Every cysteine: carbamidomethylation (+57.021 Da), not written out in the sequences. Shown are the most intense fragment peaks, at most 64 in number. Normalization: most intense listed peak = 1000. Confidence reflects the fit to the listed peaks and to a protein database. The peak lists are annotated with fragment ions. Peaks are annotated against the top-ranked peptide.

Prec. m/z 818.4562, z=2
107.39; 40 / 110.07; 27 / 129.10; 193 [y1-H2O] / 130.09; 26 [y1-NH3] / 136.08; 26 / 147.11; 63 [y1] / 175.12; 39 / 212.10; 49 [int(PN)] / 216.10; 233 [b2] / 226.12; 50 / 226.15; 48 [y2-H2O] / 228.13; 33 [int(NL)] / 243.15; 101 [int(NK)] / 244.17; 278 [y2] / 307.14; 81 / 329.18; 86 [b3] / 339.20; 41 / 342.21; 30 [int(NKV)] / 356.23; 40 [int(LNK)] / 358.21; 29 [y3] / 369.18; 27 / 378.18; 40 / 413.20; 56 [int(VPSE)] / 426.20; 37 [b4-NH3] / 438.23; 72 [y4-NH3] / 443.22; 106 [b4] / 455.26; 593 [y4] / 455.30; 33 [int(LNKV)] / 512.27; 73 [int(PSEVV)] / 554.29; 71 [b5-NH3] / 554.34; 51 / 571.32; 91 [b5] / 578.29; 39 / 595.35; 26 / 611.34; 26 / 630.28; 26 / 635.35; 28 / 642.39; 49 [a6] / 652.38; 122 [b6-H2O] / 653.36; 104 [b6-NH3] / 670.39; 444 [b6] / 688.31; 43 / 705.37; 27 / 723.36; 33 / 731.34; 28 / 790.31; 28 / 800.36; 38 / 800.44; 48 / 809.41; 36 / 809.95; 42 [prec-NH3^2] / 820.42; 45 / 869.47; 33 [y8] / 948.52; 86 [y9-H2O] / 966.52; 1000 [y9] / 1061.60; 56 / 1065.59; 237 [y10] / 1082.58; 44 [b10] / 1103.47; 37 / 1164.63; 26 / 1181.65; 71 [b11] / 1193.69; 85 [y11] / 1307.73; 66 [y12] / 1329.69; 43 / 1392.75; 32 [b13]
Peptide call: TNLNKVPSEVVPNPK
Confidence: 99%
Chemical formula: C72H122N20O23 | Calculated mass: 1634.8992 Da | Mass error: -0.8 ppm | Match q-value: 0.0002 | Protein's organism: Homo sapiens | Residues the ladder does not order: T1-N2, S8-V10

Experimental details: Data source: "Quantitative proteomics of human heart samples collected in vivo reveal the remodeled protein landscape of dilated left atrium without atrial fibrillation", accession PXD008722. Sample species: Homo sapiens. Experimental condition: material: right atrium biopsy; clinical group: mitral valve regurgitation; fraction: 11. The digesting enzyme was trypsin. The instrument in this experiment was Q Exactive; ions were fragmented by HCD.